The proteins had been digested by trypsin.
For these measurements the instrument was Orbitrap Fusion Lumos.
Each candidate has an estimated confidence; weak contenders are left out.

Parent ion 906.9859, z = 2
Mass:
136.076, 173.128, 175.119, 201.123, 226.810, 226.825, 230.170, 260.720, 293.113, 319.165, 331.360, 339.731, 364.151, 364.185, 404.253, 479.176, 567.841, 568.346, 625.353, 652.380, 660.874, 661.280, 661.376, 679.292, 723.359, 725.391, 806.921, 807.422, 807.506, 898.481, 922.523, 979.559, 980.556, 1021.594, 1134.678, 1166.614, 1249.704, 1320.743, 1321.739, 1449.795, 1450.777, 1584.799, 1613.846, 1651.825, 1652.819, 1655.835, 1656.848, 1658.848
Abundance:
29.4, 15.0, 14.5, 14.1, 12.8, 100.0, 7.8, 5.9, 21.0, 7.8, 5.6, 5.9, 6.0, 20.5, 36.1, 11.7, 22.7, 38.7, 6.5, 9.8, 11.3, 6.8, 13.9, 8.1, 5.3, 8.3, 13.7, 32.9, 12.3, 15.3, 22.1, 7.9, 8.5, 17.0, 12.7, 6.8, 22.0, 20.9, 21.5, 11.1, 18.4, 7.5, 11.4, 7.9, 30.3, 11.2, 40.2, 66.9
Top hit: SLYEADLVDEAK(tmtpro)R, very strong
Calculated mass: 1811.9590 Da; Precursor error: -1.0 ppm; Intensity explained: 41%; Measured neutral mass: 1811.957 Da; Order not shown by the fragments: S1-L2, E10-K12
Peak annotations:
m/z 136.076: Imm-Y
m/z 173.128: a(2)
m/z 175.119: y(1)
m/z 201.123: b(2)
m/z 364.151: int YEA
m/z 364.185: b(3)
m/z 479.176: int YEAD
m/z 567.841: y(7)^2+
m/z 625.353: y(8)^2+
m/z 660.874: y(9)^2+
m/z 661.280: b(6)-18
m/z 661.376: y(9)^2+ isotope
m/z 679.292: b(6)
m/z 725.391: y(10)^2+
m/z 806.921: y(11)^2+
m/z 807.506: y(4)
m/z 898.481: parent-17^2+
m/z 922.523: y(5)
m/z 1021.594: y(6)
m/z 1134.678: y(7)
m/z 1249.704: y(8)
m/z 1320.743: y(9)
m/z 1321.739: y(9) isotope
m/z 1449.795: y(10)